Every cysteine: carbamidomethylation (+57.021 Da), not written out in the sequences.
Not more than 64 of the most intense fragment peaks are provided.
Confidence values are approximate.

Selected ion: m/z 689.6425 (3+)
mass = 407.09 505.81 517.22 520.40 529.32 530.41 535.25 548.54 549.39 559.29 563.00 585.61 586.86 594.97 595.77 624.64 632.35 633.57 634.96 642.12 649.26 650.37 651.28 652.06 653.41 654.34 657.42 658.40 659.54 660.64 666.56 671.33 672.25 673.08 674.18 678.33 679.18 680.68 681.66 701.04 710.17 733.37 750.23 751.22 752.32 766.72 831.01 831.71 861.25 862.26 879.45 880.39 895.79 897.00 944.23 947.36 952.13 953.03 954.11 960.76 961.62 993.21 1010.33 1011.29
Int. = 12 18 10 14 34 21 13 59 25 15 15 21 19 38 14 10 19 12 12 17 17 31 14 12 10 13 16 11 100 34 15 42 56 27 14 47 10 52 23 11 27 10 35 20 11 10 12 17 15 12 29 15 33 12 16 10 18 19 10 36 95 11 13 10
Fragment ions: 659.54 b12(2+), 594.97 b11(2+), 960.76 b17(2+), 750.23 y6, 529.32 b10(2+), 895.79 b16(2+), 879.45 y7, 751.22 y6 iso1, 649.26 y5, 880.39 y7 iso1, 535.25 y4, 1010.33 y8, 831.01 b15(2+), 407.09 y3, 1011.29 y8 iso1
Match: KGQGNNSEELMETNQEMK, probability 0.99
Mods: none
Elemental formula: C81H135N25O34S2
Theoretical neutral mass: 2065.9045 Da
Cleavages seen: 8 of 17

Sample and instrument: Protease used: trypsin. Acquired with CID fragmentation. Fragment m/z values are accurate only to about 0.5.